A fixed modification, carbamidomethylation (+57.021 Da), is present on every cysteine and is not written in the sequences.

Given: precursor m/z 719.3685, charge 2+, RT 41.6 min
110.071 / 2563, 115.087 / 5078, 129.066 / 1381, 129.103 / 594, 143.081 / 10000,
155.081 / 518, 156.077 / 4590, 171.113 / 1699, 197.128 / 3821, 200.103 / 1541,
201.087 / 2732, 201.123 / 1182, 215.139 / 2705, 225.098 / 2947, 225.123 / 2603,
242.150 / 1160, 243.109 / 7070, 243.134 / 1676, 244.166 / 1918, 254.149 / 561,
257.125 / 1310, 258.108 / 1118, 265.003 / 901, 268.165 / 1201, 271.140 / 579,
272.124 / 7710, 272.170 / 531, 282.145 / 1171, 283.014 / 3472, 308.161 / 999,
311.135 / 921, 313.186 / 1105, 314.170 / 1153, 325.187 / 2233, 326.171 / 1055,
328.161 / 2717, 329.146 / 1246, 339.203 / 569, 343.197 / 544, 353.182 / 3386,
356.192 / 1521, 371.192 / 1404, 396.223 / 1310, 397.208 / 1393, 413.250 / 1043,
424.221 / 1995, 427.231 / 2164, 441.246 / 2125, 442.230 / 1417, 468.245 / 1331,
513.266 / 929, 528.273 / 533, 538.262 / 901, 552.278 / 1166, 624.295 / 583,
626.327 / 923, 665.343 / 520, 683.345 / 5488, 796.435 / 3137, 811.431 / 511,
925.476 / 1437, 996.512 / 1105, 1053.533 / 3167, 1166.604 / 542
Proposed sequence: AAELGAELGAQAISH [high, 99%]
Mods: none; Chemical formula: C61H100N18O22; Calculated mass: 1436.7260 Da; Error: -2.4 ppm; Intensity explained: 72%; Protein: Probable imidazolonepropionase (AMDHD1, Q96NU7); Residues: 269-283; Observed mass: 1436.722 Da; Order not shown by the fragments: A10-Q11
Peak assignments: 110.071 Imm-H | 115.087 a2+ | 129.066 int. GA | 143.081 b2+ | 156.077 y1+ | 171.113 int. LG | 200.103 int. AQ | 201.087 int. AE | 201.123 int. IS | 215.139 int. EL-CO | 225.098 y2-H2O+ | 225.123 int. EL-H2O | 242.150 int. LGA | 243.109 y2+ | 243.134 int. EL | 257.125 int. GAQ | 258.108 int. GAE | 271.140 int. AQA | 272.124 b3+ | 313.186 int. QAI | 314.170 int. AEL | 328.161 int. GAQA | 356.192 y3+ | 371.192 int. AELG | 424.221 b5-H2O+ | 427.231 y4+ | 442.230 b5+ | 513.266 b6+ | 538.262 y5-NH3+ | 624.295 b7-H2O+ | 626.327 y6+ | 665.343 y7-H2O+ | 683.345 y7+ | 796.435 y8+ | 925.476 y9+ | 996.512 y10+ | 1053.533 y11+

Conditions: The specimen is from Homo sapiens. Fragmentation was done with HCD.